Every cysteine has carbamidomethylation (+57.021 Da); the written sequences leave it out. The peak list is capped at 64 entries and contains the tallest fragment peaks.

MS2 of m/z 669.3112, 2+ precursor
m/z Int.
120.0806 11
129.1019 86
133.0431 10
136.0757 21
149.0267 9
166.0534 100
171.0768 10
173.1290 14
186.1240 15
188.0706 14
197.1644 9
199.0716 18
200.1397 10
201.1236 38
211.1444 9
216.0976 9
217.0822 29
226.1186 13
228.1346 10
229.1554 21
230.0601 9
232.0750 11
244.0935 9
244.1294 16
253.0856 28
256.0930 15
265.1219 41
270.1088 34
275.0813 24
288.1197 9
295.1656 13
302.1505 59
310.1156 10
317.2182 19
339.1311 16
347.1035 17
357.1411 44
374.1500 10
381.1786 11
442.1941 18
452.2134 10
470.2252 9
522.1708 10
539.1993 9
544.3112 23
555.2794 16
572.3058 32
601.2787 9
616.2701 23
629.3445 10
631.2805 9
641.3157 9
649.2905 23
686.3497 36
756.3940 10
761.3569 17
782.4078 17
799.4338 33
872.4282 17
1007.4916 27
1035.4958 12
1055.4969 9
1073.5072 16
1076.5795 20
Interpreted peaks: y1 (166.05); y2 (265.12); y4 (539.20); b2 (244.13); b5 (572.31); b6 (686.35); b7 (799.43); b9 (1073.51); y2-64 (201.12); y4-17 (522.17); b2-18 (226.12); b4-17 (442.19); b5-17 (555.28); b7-17 (782.41); b9-18 (1055.50); a5 (544.31); int CNV (374.15); imm. C(cam) (133.04)
Likeliest peptide: KDTNINICNVM[+15.9949]
Estimated probability: 0.99
Other contenders: none found
Modifications: oxidation on M11
Elemental formula: C53H92N16O20S2
Monoisotopic mass: 1336.6115 Da
Error: -2.7 ppm
Bonds covered: 6 of 10
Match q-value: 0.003
Neutral mass: 1336.608 Da

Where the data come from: Species: Caenorhabditis elegans. Recorded for this sample: strain: syp-4::ha(ie29); gfp::cosa-1(meIs8); genotype: HA-tagged SYP-4, GFP-tagged COSA-1; material: meiotic nuclei from germline; time: young adult (48 hours after L1); medium: peptone-enriched nematode growth medium with E. coli OP50; treatment: bait: anti-HA antibody (SYP-4::HA); extract: anti-HA immunoprecipitation, in-gel digestion. Enzyme used for proteolysis: chymotrypsin.